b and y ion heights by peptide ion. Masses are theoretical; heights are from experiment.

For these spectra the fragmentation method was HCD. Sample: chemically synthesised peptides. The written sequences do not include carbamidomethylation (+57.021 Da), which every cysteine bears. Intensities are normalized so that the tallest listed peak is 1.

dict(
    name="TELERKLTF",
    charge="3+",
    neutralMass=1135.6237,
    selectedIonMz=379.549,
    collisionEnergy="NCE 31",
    peaks={
    166.09: (1.000, "y1"),
    231.10: (0.290, "b2"),
    267.13: (0.670, "y2"),
    435.76: (0.110, "b7^2"),
    453.77: (0.440, "y7^2"),
    486.28: (0.140, "b8^2"),
    518.30: (0.210, "y8^2"),
    664.41: (0.170, "y5"),
    757.42: (0.130, "b6"),
    793.46: (0.320, "y6"),
    870.50: (0.130, "b7")
}
)

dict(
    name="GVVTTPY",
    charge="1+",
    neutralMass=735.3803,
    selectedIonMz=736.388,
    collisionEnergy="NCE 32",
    peaks={
    157.10: (0.130, "b2"),
    182.08: (0.030, "y1"),
    256.17: (0.190, "b3"),
    279.13: (1.000, "y2"),
    357.21: (0.090, "b4"),
    380.18: (0.140, "y3"),
    458.26: (0.050, "b5")
}
)

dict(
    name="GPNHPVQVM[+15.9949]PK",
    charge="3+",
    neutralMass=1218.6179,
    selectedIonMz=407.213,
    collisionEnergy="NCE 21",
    peaks={
    155.08: (0.150, "b2"),
    203.60: (0.020, "b4^2"),
    244.17: (0.170, "y2"),
    245.64: (0.020, "y4^2"),
    301.66: (0.170, "b6^2"),
    309.67: (0.030, "y5^2"),
    365.69: (0.200, "b7^2"),
    391.20: (0.110, "y3"),
    406.18: (0.180, "b4"),
    407.73: (0.490, "y7^2"),
    415.22: (0.040, "b8^2"),
    476.26: (0.080, "y8^2"),
    488.74: (0.030, "b9^2"),
    490.27: (0.360, "y4"),
    503.24: (0.030, "b5"),
    533.28: (1.000, "y9^2"),
    581.81: (0.100, "y10^2"),
    602.30: (0.150, "b6"),
    618.33: (0.410, "y5"),
    717.40: (0.030, "y6"),
    730.36: (0.050, "b7"),
    814.45: (0.180, "y7"),
    829.43: (0.010, "b8")
}
)